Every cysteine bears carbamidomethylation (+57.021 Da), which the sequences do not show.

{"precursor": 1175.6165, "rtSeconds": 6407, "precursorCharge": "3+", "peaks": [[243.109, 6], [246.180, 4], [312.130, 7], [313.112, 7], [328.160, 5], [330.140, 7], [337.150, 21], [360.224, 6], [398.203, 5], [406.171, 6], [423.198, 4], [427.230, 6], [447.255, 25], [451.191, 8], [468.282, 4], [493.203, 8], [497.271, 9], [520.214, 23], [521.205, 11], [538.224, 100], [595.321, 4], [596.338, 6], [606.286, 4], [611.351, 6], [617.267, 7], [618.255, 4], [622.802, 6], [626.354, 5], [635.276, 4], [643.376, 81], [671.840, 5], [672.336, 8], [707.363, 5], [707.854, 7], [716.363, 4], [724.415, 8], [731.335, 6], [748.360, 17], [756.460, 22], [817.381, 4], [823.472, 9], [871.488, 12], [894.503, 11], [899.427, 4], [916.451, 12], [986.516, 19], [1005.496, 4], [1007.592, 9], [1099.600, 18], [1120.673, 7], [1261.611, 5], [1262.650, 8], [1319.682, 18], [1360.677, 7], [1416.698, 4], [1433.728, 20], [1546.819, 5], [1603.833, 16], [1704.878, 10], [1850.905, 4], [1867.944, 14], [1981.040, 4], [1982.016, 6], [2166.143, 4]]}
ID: [Gln->pyro-Glu]-QPQNSPLSVAQQVALIYTGINGYLDDLPVSNVK 0.99
Modifications: cyclisation to pyroglutamate on the N-terminus
Chemical formula: C158H250N40O51
Precursor mass error: +2.2 ppm
Share of listed intensity explained: 82%
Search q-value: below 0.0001
Species: Phaeodactylum tricornutum
Matched peaks: 246.180 -> y2, 360.224 -> y3, 447.255 -> y4, 643.376 -> y6, 756.460 -> y7, 871.488 -> y8, 986.516 -> y9, 1099.600 -> y10, 1262.650 -> y11, 1319.682 -> y12, 1433.728 -> y13, 1546.819 -> y14, 1603.833 -> y15, 1704.878 -> y16, 1867.944 -> y17, 1981.040 -> y18, 337.150 -> b3, 451.191 -> b4, 538.224 -> b5, 635.276 -> b6, 748.360 -> b7, 1005.496 -> b10, 1261.611 -> b12, 1360.677 -> b13, 626.354 -> y6-NH3, 1416.698 -> y13-NH3, 1850.905 -> y17-NH3, 520.214 -> b5-H2O, 521.205 -> b5-NH3, 617.267 -> b6-H2O, 618.255 -> b6-NH3, 731.335 -> b7-NH3, 817.381 -> b8-H2O, 916.451 -> b9-H2O, 423.198 -> a4, 243.109 -> int QN, 312.130 -> int QNS-H2O, 328.160 -> int AQQ, 330.140 -> int QNS, 398.203 -> int PVSN, 427.230 -> int VAQQ, 468.282 -> int PLSVA, 497.271 -> int PVSNV, 596.338 -> int PLSVAQ

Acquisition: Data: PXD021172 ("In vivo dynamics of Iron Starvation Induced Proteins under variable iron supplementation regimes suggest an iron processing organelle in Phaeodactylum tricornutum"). The sample comes from Phaeodactylum tricornutum. Experimental condition: material: cells. Enzyme used for proteolysis: trypsin. The measurements were made on Q Exactive Plus.